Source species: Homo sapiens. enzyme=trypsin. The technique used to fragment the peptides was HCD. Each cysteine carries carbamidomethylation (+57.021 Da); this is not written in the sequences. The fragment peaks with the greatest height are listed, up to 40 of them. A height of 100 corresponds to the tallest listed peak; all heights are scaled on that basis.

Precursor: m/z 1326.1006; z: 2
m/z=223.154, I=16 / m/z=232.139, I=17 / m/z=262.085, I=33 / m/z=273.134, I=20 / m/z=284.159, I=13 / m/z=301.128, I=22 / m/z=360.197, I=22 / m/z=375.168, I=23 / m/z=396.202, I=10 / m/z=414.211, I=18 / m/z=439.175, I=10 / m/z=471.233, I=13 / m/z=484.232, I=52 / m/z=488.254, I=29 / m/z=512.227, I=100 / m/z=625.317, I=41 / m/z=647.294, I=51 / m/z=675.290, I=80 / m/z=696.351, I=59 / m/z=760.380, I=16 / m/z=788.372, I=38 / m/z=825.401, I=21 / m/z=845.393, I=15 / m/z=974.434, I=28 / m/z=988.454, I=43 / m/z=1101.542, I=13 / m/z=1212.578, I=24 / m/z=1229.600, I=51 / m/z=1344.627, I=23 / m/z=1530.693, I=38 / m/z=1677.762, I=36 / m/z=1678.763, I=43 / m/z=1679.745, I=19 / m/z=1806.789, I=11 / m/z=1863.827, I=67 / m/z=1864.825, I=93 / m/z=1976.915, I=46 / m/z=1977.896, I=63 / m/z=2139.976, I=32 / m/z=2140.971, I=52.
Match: TCLHYLGEFGEDQIYEAHQQGR
Probability: 99%
PTMs: only the fixed ones; Theoretical neutral mass: 2650.1870 Da; Precursor mass error: -0.2 ppm; Share of listed intensity explained: 91%; Bonds covered: 18 of 21; From protein: Marginal zone B- and B1-cell-specific protein (MZB1, Q8WU39); Residues: 142-163; Precursor neutral mass: 2650.187 Da; Residues the ladder does not order: T1-C2, G10-E11, G21-R22
Fragment annotation: y2 at 232.14, b2 at 262.09, internal-HY-CO at 273.13, internal-HY at 301.13, y3 at 360.20, b3 at 375.17, internal-LHY at 414.21, y4-NH3 at 471.23, a4 at 484.23, y4 at 488.25, b4 at 512.23, y5 at 625.32, a5 at 647.29, b5 at 675.29, y6 at 696.35, a6 at 760.38, b6 at 788.37, y7 at 825.40, b7 at 845.39, b8 at 974.43, y8 at 988.45, y9 at 1101.54, y10-NH3 at 1212.58, y10 at 1229.60, y11 at 1344.63, y13 at 1530.69, y14 at 1677.76, y14 isotope at 1678.76, y15 at 1806.79, y16 at 1863.83, y16 isotope at 1864.83, y17 at 1976.92, y18 at 2139.98, y18 isotope at 2140.97